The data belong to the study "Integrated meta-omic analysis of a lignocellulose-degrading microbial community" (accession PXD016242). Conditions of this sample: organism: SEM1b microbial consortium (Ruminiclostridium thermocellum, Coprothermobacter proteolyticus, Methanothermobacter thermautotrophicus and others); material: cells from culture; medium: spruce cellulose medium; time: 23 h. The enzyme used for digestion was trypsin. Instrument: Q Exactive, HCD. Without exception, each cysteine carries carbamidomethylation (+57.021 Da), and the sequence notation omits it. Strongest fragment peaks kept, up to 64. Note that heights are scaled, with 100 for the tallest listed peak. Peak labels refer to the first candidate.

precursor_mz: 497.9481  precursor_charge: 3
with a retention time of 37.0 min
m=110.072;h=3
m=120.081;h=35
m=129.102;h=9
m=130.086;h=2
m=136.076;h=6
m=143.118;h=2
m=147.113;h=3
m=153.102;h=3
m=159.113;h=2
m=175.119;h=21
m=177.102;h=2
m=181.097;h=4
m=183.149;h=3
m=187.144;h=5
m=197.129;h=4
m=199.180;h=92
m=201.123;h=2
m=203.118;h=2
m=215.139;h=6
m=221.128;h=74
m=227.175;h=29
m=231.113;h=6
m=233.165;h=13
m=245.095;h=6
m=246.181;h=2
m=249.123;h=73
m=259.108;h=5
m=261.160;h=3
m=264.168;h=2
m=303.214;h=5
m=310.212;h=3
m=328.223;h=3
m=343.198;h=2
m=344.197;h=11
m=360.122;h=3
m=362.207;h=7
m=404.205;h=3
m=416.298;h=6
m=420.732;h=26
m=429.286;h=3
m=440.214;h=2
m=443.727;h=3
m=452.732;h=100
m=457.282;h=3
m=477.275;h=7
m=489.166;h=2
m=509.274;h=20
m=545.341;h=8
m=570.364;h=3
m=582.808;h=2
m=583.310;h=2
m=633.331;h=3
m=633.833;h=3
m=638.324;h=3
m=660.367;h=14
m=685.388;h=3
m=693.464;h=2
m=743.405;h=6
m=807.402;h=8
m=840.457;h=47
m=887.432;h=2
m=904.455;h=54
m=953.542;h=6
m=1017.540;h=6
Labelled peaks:
y1 +R: 175.119
y2 +K: 303.214
y3 +I: 416.298
y4 +E: 545.341
y5 +D: 660.367
y6 +M(+15.99): 807.402
y6²⁺: 404.205
y7 +P: 904.455
y7²⁺: 452.732
y8 +L: 1017.540
y8²⁺: 509.274
y9²⁺ +F: 582.808
y10²⁺ +T: 633.331
b2 +LL: 227.175
b3 +T: 328.223
y4-H2O²⁺: 264.168
y6-CH4SO: 743.405
y7-CH4SO: 840.457
y7-NH3: 887.432
y7-CH4SO²⁺: 420.732
y7-H2O²⁺: 443.727
y8-CH4SO: 953.542
y8-CH4SO²⁺: 477.275
b3-H2O: 310.212
b4-H2O: 457.282
b5-H2O: 570.364
a2: 199.180
LT-CO internal: 187.144
LT-H2O internal: 197.129
LT internal: 215.139
TF-CO internal: 221.128
TF-H2O internal: 231.113
FL-CO internal: 233.165
PM(+15.99) internal: 245.095
TF internal: 249.123
FL internal: 261.160
LTF-H2O internal: 344.197
PM(+15.99)D internal: 360.122
LTF internal: 362.207
PM(+15.99)DE internal: 489.166
F immonium: 120.081
y9²⁺+i: 583.310
y10²⁺+i: 633.833
Peptide call: LLTFLPM(+15.99)DEIKR
Conf.: secure, 99%
Modifications: oxidation on M7; Elemental formula: C68H114N16O19S; Calculated mass: 1490.8167 Da; Explained intensity: 92%; Bond coverage: 10 of 11; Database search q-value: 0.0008; Protein: Tyrosine--tRNA ligase (tyrS, F4LR34); Protein positions: 267-278; Species: Tepidanaerobacter acetatoxydans; Termini: one end was not made by the enzyme; Residues whose order the peaks leave open: none